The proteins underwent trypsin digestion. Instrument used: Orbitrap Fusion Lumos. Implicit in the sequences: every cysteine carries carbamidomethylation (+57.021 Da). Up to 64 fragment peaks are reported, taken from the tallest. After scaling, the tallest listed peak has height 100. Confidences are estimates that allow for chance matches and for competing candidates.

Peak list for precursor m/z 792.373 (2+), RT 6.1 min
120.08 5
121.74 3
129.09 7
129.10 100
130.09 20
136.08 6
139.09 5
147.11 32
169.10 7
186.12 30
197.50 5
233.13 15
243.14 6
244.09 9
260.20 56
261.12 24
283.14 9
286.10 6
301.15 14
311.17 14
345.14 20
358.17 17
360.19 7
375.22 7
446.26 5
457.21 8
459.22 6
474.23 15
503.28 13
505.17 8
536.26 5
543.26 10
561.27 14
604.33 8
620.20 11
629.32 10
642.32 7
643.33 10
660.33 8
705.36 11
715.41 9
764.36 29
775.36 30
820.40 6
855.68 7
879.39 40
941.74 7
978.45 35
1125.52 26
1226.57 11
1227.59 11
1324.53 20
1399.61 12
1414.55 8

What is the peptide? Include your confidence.
GKGDTFVDCTGADIK
Estimated confidence: 99%

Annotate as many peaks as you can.
120.08 is immonium F | 129.10 is y1-H2O+ | 130.09 is y1-NH3+ | 147.11 is y1+ | 169.10 is b2-NH3+ | 186.12 is b2+ | 243.14 is b3+ | 244.09 is int GAD | 260.20 is y2+ | 301.15 is int KGD | 345.14 is int TGAD | 358.17 is b4+ | 375.22 is y3+ | 446.26 is y4+ | 459.22 is b5+ | 503.28 is y5+ | 604.33 is y6+ | 705.36 is b7+ | 764.36 is y7+ | 879.39 is y8+ | 978.45 is y9+ | 1125.52 is y10+ | 1226.57 is y11+ | 1324.53 is b13+

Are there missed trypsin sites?
The sequence shows 1: after K2.